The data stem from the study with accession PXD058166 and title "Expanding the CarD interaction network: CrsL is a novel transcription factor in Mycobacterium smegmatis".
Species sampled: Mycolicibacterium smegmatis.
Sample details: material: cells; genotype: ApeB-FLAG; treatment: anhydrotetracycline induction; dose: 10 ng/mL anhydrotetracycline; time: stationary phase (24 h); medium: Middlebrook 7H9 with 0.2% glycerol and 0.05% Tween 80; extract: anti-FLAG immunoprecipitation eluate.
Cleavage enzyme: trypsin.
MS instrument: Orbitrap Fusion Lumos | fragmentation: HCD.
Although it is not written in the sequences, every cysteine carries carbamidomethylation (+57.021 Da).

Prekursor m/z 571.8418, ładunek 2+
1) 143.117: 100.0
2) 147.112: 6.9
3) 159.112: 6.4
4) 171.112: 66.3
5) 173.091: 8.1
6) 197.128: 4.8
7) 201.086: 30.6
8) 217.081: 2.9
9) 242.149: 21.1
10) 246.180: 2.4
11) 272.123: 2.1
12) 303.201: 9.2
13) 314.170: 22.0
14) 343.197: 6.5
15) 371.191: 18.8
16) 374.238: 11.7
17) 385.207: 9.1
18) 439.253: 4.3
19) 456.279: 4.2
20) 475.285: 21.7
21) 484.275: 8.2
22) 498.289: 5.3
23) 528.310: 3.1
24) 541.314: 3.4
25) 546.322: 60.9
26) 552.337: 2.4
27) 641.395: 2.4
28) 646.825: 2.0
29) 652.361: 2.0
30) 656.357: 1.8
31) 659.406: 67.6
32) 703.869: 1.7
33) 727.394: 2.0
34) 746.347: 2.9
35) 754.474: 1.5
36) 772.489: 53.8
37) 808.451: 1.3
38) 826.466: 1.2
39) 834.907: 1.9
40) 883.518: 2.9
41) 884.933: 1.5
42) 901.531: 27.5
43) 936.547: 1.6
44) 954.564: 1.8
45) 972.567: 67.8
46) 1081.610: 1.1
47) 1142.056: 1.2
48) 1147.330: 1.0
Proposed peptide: AVAELLATAGVK - 0.99
Molecular formula: C51H91N13O16 | Calculated monoisotopic mass: 1141.6707 Da | Error: -1.4 ppm | Backbone bonds with an ion: 10 of 11 | Protein match: Iron-sulfur-binding reductase (MSMEI_0673, I7FE09) | Protein's organism: Mycolicibacterium smegmatis | Neutral mass: 1141.669 Da | Order not shown by the fragments: A1-V2
Peak identities:
143.117: a2
147.112: y1
171.112: b2
173.091: internal AT
201.086: internal AE
242.149: b3
246.180: y2
303.201: y3
314.170: internal AEL
343.197: a4
371.191: b4
374.238: y4
456.279: a5
475.285: y5
484.275: b5
528.310: y6-H2O
546.322: y6
641.395: y7-H2O
659.406: y7
754.474: y8-H2O
772.489: y8
883.518: y9-H2O
901.531: y9
954.564: y10-H2O
972.567: y10